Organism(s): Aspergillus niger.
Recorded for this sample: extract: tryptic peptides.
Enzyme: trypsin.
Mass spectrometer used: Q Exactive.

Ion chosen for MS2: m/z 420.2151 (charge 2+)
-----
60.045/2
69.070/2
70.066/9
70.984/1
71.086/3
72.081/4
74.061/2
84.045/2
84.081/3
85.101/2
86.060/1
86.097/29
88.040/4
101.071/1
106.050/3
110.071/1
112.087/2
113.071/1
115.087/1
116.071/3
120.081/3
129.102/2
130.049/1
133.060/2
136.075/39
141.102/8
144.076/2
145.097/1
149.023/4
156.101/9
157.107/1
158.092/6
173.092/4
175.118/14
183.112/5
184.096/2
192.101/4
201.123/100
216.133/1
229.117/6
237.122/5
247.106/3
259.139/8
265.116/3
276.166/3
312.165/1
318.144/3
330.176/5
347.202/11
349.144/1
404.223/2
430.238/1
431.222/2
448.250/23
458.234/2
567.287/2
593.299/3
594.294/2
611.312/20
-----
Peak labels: 175.118 is y1 +R, 276.166 is y2 +T, 347.202 is y3 +A, 448.250 is y4 +T, 611.312 is y5 +Y, 229.117 is b2 +DI, 157.107 is y1-H2O, 158.092 is y1-NH3, 259.139 is y2-NH3, 330.176 is y3-NH3, 430.238 is y4-H2O, 431.222 is y4-NH3, 593.299 is y5-H2O, 88.040 is a1, 201.123 is a2, 145.097 is TA-CO internal, 173.092 is TA internal, 237.122 is YT-CO internal, 247.106 is YT-H2O internal, 265.116 is YT internal, 74.061 is imm T, 86.097 is imm L/I, 112.087 is imm R-NH3, 136.075 is imm Y
Proposed peptide: DIYTATR
ID confidence: very high, 99%
Mods: none; Chemical formula: C36H58N10O13; Precursor error: -3.4 ppm; Share of listed intensity explained: 75%; Bond coverage: 5 of 6; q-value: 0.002; Measured neutral mass: 838.416 Da; Cleavage: one end was not made by the enzyme; Order not shown by the fragments: D1-I2